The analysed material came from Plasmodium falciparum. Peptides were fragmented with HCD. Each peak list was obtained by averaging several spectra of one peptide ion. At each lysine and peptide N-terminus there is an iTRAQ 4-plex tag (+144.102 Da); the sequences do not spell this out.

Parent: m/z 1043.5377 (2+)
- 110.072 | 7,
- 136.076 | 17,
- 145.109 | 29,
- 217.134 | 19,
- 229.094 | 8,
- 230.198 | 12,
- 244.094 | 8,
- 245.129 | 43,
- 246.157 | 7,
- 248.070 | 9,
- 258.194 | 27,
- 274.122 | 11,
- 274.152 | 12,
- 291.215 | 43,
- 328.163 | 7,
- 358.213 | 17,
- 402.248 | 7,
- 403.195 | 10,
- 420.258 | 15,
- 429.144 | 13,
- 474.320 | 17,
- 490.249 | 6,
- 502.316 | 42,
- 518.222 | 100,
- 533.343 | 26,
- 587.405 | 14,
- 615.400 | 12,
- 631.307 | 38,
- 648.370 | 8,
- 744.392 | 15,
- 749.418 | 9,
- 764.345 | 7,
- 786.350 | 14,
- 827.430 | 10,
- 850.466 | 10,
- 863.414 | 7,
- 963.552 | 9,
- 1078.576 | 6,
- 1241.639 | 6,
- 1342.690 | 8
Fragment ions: 291.215 -> y1 +K, 420.258 -> y2 +E, 533.343 -> y3 +L, 648.370 -> y4 +D, 749.418 -> y5 +T, 850.466 -> y6 +T, 963.552 -> y7 +L, 1078.576 -> y8 +D, 1241.639 -> y9 +Y, 1342.690 -> y10 +T, 274.152 -> b1 +E, 403.195 -> b2 +E, 518.222 -> b3 +D, 631.307 -> b4 +I, 744.392 -> b5 +L, 402.248 -> y2-H2O, 827.430 -> b6-H2O, 246.157 -> a1, 136.076 -> imm. Y, 145.109 -> tag ion
Candidates, best first:
* EEDILTYDLTTDLEK (secure)
Explained intensity: 56%; Order not shown by the fragments: none